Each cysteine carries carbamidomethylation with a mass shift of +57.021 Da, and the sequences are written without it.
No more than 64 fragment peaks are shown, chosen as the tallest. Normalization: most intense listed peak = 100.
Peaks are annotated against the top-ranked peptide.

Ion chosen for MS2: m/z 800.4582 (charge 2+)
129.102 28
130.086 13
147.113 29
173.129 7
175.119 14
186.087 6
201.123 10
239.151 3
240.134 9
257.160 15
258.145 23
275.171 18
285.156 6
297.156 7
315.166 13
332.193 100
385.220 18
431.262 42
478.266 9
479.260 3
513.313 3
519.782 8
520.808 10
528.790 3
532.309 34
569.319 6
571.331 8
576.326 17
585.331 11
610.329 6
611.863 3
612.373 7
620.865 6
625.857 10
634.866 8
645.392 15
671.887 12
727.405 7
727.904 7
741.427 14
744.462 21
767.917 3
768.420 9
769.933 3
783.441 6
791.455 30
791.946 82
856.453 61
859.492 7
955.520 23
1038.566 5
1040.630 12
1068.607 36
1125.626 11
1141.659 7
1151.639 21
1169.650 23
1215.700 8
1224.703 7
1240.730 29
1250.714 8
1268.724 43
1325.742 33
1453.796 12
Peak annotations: 129.10 y1-H2O; 130.09 y1-NH3; 147.11 y1; 173.13 TV-CO internal; 186.09 GQ internal; 201.12 TV internal; 239.15 b2-NH3; 257.16 y2-H2O; 258.15 y2-NH3; 275.17 y2; 285.16 VGQ internal; 315.17 y3-NH3; 332.19 y3; 385.22 b3; 431.26 y4; 478.27 b8++; 513.31 b4; 532.31 y5; 576.33 b10-H2O++; 585.33 b10++; 625.86 b11-H2O++; 634.87 b11++; 645.39 y6; 727.41 b13++; 727.90 b13++ 13C; 741.43 b6; 744.46 y7; 791.46 prec-H2O++; 791.95 prec-NH3++; 856.45 b7; 859.49 y8; 955.52 b8; 1068.61 b9; 1141.66 a10; 1151.64 b10-H2O; 1169.65 b10; 1215.70 y11; 1240.73 a11; 1250.71 b11-H2O; 1268.72 b11; 1325.74 b12; 1453.80 b13
Peptide candidates:
1) RVEKVEDVLTVGQK, probability 0.99
Theoretical neutral mass: 1598.8992 Da
Explained intensity: 85%
Bond coverage: 10 of 13
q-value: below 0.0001

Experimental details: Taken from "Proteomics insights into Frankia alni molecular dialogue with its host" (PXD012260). The biological source of the sample is Frankia alni ACN14a. Sample details: strain: ACN14a. Protease used: trypsin. The spectra were recorded on Q Exactive.